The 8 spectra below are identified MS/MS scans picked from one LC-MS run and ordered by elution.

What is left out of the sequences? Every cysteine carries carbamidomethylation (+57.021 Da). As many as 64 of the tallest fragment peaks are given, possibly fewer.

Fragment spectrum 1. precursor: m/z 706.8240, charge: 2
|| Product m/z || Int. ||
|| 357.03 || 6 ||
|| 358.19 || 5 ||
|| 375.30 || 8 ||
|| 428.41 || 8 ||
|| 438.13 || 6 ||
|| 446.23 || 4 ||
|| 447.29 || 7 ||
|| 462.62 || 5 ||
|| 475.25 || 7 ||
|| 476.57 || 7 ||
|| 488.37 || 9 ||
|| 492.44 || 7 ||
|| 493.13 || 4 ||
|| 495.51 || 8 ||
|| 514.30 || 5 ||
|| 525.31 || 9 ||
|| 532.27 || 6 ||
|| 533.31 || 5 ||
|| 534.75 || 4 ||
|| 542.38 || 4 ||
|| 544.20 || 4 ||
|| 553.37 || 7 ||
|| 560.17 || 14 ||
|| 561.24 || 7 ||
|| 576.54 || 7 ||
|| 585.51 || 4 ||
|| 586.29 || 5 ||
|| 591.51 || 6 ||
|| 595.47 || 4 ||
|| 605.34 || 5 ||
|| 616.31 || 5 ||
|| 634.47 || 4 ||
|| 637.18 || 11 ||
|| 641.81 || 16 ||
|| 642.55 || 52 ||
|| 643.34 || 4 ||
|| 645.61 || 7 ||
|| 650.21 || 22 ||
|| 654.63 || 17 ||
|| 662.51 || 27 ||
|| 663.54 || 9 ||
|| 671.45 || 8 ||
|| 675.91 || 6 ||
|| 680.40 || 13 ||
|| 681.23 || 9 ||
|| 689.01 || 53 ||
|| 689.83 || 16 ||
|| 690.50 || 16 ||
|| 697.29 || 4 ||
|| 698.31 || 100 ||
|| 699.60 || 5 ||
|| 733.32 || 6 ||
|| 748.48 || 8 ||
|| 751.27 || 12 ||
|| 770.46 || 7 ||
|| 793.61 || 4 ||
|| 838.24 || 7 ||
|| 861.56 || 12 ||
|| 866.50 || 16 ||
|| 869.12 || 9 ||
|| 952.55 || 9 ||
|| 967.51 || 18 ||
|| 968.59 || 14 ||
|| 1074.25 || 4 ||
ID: ADTSATGFSSGQQR [secure, 99%]
Modified residues: none
Chemical formula: C56H89N19O24
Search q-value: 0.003
Labelled peaks: p-H2O^2+ at 698.31, y_6 or y_13-H2O^2+ at 662.51, y_9 at 967.51, y_8 at 866.50, y_9 iso1 at 968.59, b_8 at 751.27, y_4 at 488.37, b_4 at 375.30, y_13^2+ at 671.45, b_8-H2O at 733.32, b_7-H2O at 586.29, b_5 at 446.23

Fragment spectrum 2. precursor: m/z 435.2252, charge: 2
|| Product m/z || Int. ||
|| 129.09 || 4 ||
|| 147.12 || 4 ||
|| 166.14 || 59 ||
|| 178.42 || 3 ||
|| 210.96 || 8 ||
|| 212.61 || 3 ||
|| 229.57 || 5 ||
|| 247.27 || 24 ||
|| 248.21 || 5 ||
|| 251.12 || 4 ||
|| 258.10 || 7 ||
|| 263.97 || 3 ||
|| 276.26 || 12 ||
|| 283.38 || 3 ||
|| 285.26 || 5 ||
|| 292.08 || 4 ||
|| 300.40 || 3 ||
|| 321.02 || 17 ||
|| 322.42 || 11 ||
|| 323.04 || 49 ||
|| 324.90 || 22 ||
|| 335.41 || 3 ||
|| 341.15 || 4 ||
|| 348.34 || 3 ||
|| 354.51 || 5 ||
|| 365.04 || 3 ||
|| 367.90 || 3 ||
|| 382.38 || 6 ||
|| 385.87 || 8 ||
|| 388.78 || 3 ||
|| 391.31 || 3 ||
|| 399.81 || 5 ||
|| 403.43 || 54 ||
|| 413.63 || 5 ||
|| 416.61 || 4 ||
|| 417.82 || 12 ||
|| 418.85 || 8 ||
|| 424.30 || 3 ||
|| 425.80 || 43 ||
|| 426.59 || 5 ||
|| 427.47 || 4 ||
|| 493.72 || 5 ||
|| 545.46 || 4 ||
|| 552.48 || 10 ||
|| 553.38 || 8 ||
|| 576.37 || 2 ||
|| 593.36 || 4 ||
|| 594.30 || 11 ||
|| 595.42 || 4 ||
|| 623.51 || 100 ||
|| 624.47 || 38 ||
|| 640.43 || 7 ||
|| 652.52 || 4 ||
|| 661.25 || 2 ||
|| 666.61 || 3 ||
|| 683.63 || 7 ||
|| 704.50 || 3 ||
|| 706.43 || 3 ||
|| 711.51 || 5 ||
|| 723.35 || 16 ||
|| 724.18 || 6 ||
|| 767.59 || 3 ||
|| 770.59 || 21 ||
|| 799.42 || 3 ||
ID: VM(ox)AYIEK [secure, 99%]
Modified residues: oxidation on M2
Chemical formula: C39H64N8O12S
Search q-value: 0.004
Labelled peaks: y_5 at 623.51, p-H2O^2+ at 425.80, y_5 iso1 at 624.47, b_2 at 247.27, y_6 at 770.59, b_6 at 723.35, y_2 at 276.26, b_5 at 594.30, y_4 at 552.48, y_6^2+ at 385.87, b_6 iso1 at 724.18, b_5 iso1 at 595.42, b_5-H2O at 576.37

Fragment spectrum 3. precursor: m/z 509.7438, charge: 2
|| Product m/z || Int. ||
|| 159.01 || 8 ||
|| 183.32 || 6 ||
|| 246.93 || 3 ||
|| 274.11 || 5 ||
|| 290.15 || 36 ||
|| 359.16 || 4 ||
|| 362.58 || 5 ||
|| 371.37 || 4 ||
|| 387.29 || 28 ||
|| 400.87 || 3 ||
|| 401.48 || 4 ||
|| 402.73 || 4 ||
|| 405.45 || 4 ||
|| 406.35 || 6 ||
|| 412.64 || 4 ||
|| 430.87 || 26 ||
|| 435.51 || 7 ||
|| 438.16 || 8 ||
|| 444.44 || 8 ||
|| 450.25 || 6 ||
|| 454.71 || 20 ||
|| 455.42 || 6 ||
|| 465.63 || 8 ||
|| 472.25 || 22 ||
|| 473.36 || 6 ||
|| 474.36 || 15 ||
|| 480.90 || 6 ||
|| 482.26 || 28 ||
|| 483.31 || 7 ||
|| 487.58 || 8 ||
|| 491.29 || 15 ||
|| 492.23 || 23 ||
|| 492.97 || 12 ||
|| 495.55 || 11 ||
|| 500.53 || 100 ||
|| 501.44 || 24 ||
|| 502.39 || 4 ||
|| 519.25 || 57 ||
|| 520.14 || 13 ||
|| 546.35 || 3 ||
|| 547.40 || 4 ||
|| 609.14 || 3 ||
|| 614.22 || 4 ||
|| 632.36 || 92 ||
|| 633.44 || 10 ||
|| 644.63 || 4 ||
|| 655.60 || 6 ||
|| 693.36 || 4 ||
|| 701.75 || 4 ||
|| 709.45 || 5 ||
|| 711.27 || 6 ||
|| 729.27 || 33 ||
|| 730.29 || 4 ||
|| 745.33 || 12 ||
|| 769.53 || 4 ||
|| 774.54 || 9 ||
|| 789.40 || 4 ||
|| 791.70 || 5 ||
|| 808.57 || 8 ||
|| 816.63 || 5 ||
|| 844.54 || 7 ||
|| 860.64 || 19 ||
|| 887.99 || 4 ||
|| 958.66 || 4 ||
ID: ASDLINDDR [secure, 99%]
Modified residues: none
Chemical formula: C40H67N13O18
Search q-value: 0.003
Labelled peaks: y_5 at 632.36, y_4 at 519.25, y_2 at 290.15, b_7 at 729.27, b_5-H2O at 482.26, b_4 at 387.29, y_7^2+ at 430.87, y_7 at 860.64, y_8^2+ at 474.36, y_4 iso1 at 520.14, y_6 at 745.33, y_5 iso1 at 633.44, b_2 at 159.01, b_5-H2O iso1 at 483.31, b_8 at 844.54, b_7-H2O at 711.27, b_3 at 274.11, b_7 iso1 at 730.29

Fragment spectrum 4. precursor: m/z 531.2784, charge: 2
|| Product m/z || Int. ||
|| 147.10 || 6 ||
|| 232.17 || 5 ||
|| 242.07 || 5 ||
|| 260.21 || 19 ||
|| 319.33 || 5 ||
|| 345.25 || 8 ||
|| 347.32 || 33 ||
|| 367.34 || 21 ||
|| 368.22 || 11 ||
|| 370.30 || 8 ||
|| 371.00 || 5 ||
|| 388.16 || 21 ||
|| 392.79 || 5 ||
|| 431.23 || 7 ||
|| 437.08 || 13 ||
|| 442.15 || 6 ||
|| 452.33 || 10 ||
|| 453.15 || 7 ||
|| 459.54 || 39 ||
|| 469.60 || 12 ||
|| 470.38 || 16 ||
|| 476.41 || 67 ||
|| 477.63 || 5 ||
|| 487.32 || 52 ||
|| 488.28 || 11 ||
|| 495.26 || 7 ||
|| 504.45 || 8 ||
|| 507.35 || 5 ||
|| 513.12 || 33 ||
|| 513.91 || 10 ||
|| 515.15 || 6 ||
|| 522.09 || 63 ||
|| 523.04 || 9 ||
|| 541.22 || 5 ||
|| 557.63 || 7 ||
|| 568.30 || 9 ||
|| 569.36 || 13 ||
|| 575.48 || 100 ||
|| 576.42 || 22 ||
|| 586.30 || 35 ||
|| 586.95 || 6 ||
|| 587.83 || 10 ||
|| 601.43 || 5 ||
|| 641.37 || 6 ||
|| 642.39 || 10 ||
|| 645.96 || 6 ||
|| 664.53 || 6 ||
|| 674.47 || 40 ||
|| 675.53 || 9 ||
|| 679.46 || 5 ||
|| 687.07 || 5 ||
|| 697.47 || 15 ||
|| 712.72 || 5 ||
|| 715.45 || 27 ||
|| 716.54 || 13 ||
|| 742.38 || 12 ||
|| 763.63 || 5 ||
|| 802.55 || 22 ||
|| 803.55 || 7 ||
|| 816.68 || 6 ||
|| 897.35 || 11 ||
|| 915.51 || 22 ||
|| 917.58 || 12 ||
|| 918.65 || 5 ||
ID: SGDQVVESLK [secure, 99%]
Modified residues: none
Chemical formula: C44H76N12O18
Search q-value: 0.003
Labelled peaks: y_5 at 575.48, y_4 at 476.41, p-H2O^2+ at 522.09, b_5 at 487.32, y_6 at 674.47, y_8^2+ at 459.54, b_6 at 586.30, y_3 at 347.32, b_7 at 715.45, y_5 iso1 at 576.42, y_7 at 802.55, b_9 at 915.51, b_4 at 388.16, b_3 or y_2 at 260.21, b_7-H2O at 697.47, b_7 iso1 at 716.54, b_6-NH3 at 569.36, y_8 at 917.58, b_5 iso1 at 488.28, y_6 iso1 at 675.53, b_6-H2O at 568.30, b_4-H2O at 370.30, y_7 iso1 at 803.55, y_1 at 147.10, b_3-H2O at 242.07, y_8 iso1 at 918.65, a_3 at 232.17

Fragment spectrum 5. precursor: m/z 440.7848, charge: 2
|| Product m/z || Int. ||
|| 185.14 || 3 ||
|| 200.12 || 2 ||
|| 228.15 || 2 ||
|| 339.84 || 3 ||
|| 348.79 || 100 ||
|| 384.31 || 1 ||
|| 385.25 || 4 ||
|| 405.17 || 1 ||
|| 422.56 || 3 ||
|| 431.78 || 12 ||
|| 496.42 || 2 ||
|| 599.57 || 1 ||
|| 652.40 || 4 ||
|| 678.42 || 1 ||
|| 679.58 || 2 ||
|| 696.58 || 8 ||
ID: LAPTIPLR [secure, 98%]
Modified residues: none
Chemical formula: C41H73N11O10
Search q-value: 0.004
Labelled peaks: y_6^2+ at 348.79, p-H2O^2+ at 431.78, y_6 at 696.58, y_3 at 385.25, y_6-H2O^2+ at 339.84, b_2 at 185.14, y_6-NH3 at 679.58, b_5 at 496.42

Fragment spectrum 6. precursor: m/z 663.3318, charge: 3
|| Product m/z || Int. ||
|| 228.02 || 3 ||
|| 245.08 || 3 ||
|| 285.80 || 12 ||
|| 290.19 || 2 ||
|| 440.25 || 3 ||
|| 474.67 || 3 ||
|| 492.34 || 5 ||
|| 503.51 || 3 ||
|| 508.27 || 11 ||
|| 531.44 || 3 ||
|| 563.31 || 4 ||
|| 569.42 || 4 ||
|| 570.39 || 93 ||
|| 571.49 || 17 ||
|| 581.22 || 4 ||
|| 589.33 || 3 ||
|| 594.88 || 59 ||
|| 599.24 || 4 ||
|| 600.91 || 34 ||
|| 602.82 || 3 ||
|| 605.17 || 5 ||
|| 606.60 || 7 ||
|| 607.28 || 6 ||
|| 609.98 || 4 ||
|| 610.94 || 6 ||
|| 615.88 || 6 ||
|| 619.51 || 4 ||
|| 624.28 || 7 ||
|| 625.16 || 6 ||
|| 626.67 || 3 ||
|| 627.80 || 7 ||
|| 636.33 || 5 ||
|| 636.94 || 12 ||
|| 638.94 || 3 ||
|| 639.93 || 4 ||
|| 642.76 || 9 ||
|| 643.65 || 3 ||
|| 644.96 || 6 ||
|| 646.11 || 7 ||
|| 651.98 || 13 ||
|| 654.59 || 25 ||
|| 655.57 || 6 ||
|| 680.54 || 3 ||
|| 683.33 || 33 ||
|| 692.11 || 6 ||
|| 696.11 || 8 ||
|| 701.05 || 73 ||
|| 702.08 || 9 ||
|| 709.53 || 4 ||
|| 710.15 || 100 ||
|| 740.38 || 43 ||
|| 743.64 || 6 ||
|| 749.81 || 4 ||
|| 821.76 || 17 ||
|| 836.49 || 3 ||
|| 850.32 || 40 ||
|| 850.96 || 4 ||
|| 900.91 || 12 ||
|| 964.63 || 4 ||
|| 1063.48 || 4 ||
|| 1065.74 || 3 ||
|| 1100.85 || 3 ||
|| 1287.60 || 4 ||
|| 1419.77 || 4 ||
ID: GMTGYNPYVHAGGIPLGQR [probable, 90%]
Modified residues: none
Chemical formula: C88H134N26O25S
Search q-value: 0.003
Labelled peaks: b_14^2+ at 710.15, y_5 at 570.39, b_14-H2O^2+ at 701.05, y_17-H2O^3+ at 594.88, y_7 at 740.38, y_16^2+ at 850.32, y_17^3+ at 600.91, y_6 at 683.33, y_15^2+ at 821.76, y_5 iso1 at 571.49, y_5^2+ at 285.80, y_17^2+ at 900.91, b_6 at 624.28, b_6-NH3 at 607.28, b_13-H2O at 1287.60, y_10^2+ at 503.51, b_3 at 290.19

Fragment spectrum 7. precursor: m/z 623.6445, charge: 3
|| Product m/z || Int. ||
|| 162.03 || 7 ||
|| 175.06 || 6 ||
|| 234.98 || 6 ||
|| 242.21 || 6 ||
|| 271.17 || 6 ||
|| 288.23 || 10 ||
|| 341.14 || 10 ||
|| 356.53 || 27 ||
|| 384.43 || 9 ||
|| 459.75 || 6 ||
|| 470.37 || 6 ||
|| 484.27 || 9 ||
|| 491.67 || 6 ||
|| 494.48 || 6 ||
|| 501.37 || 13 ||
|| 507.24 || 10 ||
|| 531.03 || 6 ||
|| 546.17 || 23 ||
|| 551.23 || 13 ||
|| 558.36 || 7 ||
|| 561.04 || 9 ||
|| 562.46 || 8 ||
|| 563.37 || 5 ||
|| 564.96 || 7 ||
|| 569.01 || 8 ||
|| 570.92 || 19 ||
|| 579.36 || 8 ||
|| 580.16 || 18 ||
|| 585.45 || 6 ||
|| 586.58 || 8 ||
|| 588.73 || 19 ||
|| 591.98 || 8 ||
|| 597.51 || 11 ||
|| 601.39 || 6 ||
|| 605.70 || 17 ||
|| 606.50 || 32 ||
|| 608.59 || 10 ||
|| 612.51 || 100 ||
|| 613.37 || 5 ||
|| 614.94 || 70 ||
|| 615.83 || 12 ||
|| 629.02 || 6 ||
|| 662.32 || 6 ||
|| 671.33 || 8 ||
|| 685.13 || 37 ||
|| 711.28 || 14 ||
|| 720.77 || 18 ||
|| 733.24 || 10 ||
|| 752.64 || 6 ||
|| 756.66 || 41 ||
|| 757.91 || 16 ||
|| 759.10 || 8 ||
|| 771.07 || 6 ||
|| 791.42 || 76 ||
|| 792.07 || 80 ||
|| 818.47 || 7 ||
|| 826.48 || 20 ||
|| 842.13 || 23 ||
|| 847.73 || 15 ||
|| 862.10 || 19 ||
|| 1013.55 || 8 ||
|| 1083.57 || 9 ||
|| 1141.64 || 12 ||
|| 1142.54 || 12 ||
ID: WTAAAIDADKDPIYYR [secure, 99%]
Modified residues: none
Chemical formula: C86H125N21O26
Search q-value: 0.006
Labelled peaks: y_14^2+ at 791.42, y_11^2+ or b_13^2+ at 685.13, y_15^2+ at 842.13, y_6 at 826.48, y_9^2+ or b_11-H2O^2+ at 570.92, b_11^2+ at 580.16, y_12^2+ at 720.77, y_3 or b_5 at 501.37, b_3-H2O at 341.14, b_2 at 288.23, y_3-NH3 or b_5-NH3 at 484.27, y_1 at 175.06

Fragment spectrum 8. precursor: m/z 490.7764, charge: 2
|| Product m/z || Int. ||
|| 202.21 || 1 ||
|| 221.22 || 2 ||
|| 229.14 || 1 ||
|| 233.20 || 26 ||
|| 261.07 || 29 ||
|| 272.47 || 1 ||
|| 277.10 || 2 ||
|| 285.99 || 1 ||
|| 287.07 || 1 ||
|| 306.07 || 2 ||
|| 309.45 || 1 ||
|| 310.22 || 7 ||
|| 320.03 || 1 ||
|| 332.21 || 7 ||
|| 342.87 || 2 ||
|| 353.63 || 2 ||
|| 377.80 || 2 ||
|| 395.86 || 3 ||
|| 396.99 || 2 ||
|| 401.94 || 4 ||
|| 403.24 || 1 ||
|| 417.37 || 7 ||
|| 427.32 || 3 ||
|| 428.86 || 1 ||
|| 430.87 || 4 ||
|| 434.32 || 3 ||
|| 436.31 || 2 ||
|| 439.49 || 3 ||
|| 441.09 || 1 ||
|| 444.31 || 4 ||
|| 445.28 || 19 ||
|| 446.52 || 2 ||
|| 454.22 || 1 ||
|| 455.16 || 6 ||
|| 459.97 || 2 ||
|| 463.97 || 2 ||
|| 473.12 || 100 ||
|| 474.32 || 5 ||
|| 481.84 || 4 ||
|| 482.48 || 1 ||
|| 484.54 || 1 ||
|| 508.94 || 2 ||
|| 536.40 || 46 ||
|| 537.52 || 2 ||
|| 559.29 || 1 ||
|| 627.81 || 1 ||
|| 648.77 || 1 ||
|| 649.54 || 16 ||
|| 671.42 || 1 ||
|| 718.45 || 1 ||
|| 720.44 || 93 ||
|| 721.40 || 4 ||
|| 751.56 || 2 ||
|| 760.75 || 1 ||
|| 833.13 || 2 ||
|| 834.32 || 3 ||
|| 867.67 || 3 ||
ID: LFAIPEYK [secure, 99%]
Modified residues: none
Chemical formula: C49H73N9O12
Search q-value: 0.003
Labelled peaks: y_6 at 720.44, y_4 at 536.40, b_2 at 261.07, a_2 at 233.20, b_4 at 445.28, y_5 at 649.54, b_3 at 332.21, y_2 at 310.22, a_4 at 417.37, p-H2O^2+ at 481.84, y_6 iso1 at 721.40, b_7 at 834.32, b_4-H2O at 427.32, y_7 at 867.67, y_7^2+ at 434.32, y_3 at 439.49, y_4 iso1 at 537.52

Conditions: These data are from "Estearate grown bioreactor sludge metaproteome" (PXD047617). The digestion used trypsin. Ion dissociation was performed by CID. Low-resolution MS/MS; allow 0.5 m/z on fragment masses.